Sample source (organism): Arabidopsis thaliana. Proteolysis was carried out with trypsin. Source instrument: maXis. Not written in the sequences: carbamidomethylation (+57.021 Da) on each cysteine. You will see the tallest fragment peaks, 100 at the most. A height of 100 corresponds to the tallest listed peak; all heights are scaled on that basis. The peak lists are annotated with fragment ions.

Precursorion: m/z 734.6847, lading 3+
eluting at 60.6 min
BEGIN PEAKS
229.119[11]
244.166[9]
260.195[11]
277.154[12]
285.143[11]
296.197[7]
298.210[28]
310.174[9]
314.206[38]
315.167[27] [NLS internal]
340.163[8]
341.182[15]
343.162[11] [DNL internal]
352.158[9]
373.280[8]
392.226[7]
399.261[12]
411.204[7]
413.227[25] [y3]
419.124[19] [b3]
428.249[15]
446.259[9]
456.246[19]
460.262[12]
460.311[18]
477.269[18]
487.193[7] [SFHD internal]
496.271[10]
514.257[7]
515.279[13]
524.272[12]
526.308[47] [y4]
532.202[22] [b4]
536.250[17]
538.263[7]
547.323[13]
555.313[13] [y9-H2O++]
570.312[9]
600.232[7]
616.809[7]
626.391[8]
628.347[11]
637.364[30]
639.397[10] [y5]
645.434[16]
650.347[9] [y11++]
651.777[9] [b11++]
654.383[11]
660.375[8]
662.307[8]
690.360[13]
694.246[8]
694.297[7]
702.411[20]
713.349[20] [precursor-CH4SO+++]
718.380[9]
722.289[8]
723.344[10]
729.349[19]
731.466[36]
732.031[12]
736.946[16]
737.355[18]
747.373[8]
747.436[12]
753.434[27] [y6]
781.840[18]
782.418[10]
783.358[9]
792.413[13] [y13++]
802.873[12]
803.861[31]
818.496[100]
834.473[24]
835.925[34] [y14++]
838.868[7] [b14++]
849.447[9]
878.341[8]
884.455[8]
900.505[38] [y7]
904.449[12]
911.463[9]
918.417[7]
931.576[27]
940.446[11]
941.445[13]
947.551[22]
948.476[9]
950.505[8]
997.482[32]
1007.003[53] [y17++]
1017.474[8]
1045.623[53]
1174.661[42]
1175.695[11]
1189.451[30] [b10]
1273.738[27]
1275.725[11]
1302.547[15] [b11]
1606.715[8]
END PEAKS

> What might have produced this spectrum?
(ac)-M(ox)DNLSFHDGNIFNLLHTR
Certainty: almost certain, 99%

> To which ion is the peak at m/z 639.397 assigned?
Assignment for m/z 639.397: y5, i.e. the last 5 residues (LLHTR), charge 1+.

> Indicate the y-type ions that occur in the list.
y3, y4, y5, y6, y7, y11, y13, y14 and y17.